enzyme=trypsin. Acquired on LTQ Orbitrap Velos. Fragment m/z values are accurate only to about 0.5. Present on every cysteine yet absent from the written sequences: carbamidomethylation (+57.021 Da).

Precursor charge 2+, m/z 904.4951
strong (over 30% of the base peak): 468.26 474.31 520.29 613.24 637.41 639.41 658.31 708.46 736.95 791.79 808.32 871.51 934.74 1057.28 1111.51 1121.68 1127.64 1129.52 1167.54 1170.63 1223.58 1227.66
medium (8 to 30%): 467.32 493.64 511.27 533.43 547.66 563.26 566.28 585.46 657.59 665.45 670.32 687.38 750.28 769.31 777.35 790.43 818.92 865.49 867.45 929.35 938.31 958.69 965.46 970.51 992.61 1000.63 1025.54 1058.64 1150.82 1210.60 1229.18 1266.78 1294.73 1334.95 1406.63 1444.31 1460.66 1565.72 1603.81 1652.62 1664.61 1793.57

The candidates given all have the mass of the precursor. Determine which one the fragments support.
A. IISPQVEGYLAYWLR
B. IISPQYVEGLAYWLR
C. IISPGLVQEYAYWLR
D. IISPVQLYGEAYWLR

IISPGLVQEYAYWLR, listed as C. Matches (b and y ions) = 7 for A, 5 for B, 10 for C and 8 for D.

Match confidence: 0.99
Annotated peaks:
y3 474.31
y4 637.41
y5 708.46
y6 871.51
y7 1000.63
y9 1227.66
y13 2+ 791.79
b5 468.26
y9-NH3 1210.60
b8-H2O 790.43